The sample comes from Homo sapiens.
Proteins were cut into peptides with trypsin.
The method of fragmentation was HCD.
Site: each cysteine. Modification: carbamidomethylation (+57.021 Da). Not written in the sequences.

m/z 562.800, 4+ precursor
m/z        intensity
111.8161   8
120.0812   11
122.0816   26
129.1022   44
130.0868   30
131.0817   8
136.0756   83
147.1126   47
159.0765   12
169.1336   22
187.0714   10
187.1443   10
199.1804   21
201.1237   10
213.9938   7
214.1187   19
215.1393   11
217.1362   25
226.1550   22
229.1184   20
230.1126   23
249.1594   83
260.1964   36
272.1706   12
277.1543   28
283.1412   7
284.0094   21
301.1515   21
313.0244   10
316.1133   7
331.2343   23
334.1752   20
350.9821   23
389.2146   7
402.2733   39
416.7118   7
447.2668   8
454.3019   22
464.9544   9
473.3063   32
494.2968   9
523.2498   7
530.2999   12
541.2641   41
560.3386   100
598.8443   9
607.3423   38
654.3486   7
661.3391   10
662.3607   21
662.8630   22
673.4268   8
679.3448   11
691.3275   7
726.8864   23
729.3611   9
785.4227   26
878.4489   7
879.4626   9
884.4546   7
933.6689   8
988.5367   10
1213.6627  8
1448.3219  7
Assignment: YLGMTLVEQPKGEELSAAAIK, fairly confident, 90%
Mods: none
Matched intensity: 74%
Cleavages seen: 12 of 20
Organism: Homo sapiens
Residues whose order the peaks leave open: Y1-L2, M4-L6, V7-Q9, P10-K11, G12-E14
Fragment ions: y1 at 147.1126, y2 at 260.1964, y3 at 331.2343, y4 at 402.2733, y5 at 473.3063, y6 at 560.3386, y7 at 673.4268, y10 at 988.5367, y12 at 1213.6627, y12 2+ at 607.3423, y15 2+ at 785.4227, b2 at 277.1543, b3 at 334.1752, b6 at 679.3448, y1-H2O at 129.1022, y1-NH3 at 130.0868, y13-H2O 2+ at 662.3607, y13-NH3 2+ at 662.8630, y14-H2O 2+ at 726.8864, b6-H2O at 661.3391, a2 at 249.1594, int SA-CO at 131.0817, int SA at 159.0765, int GE at 187.0714, int TL-CO at 187.1443, int LS at 201.1237, int AAA at 214.1187, int TL at 215.1393, int PK at 226.1550, int VE at 229.1184, int SAA at 230.1126, int SAAA at 301.1515, int GEE at 316.1133, int PKGEE at 541.2641, int PKGEEL at 654.3486, immonium Y at 136.0756